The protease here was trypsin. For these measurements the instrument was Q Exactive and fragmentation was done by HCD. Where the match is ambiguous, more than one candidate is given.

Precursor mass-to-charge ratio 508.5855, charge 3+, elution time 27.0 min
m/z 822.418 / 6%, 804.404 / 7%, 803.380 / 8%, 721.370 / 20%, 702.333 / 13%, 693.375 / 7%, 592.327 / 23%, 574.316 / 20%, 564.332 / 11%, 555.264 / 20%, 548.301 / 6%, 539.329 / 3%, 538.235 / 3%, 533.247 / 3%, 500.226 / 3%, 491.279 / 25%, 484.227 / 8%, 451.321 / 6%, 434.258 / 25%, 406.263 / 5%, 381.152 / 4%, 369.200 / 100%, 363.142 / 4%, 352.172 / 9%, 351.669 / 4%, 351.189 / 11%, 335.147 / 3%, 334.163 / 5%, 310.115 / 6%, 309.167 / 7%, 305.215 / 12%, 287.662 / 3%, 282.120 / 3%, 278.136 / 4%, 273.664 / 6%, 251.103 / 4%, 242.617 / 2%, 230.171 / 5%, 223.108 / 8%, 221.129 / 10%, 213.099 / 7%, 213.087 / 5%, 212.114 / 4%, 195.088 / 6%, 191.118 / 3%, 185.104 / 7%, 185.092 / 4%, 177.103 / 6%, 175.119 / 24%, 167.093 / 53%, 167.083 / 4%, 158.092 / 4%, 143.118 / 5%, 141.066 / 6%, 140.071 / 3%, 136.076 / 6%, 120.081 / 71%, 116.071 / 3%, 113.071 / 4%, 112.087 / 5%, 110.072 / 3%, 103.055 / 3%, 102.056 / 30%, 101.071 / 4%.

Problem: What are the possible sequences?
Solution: (tmtpro)-EGTETFADH(cam)R (high)

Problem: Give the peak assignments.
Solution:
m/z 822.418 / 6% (b5), 804.404 / 7% (b5-H2O), 803.380 / 8% (y6), 721.370 / 20% (b4), 702.333 / 13% (y5), 693.375 / 7% (a4), 592.327 / 23% (b3), 574.316 / 20% (b3-H2O), 564.332 / 11% (a3), 555.264 / 20% (y4), 548.301 / 6% (?), 539.329 / 3% (?), 538.235 / 3% (y4-NH3), 533.247 / 3% (?), 500.226 / 3% (?), 491.279 / 25% (b2), 484.227 / 8% (y3), 451.321 / 6% (?), 434.258 / 25% (b1), 406.263 / 5% (a1), 381.152 / 4% (int(ADH(cam))), 369.200 / 100% (y2), 363.142 / 4% (?), 352.172 / 9% (y2-NH3), 351.669 / 4% (y5++), 351.189 / 11% (y2-H2O), 335.147 / 3% (?), 334.163 / 5% (?), 310.115 / 6% (int(DH(cam))), 309.167 / 7% (?), 305.215 / 12% (intact tag), 287.662 / 3% (?), 282.120 / 3% (int(DH(cam)-CO)), 278.136 / 4% (y4++), 273.664 / 6% (?), 251.103 / 4% (?), 242.617 / 2% (y3++), 230.171 / 5% (?), 223.108 / 8% (?), 221.129 / 10% (?), 213.099 / 7% (?), 213.087 / 5% (?), 212.114 / 4% (?), 195.088 / 6% (?), 191.118 / 3% (?), 185.104 / 7% (y2++), 185.092 / 4% (?), 177.103 / 6% (?), 175.119 / 24% (y1), 167.093 / 53% (?), 167.083 / 4% (?), 158.092 / 4% (y1-NH3), 143.118 / 5% (?), 141.066 / 6% (?), 140.071 / 3% (?), 136.076 / 6% (?), 120.081 / 71% (imm F), 116.071 / 3% (?), 113.071 / 4% (?), 112.087 / 5% (imm R-NH3), 110.072 / 3% (imm H), 103.055 / 3% (?), 102.056 / 30% (imm E), 101.071 / 4% (?).

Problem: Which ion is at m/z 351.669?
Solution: The annotation at m/z 351.669 is y5++, which stands for the last 5 residues (FADHR), charge 2+.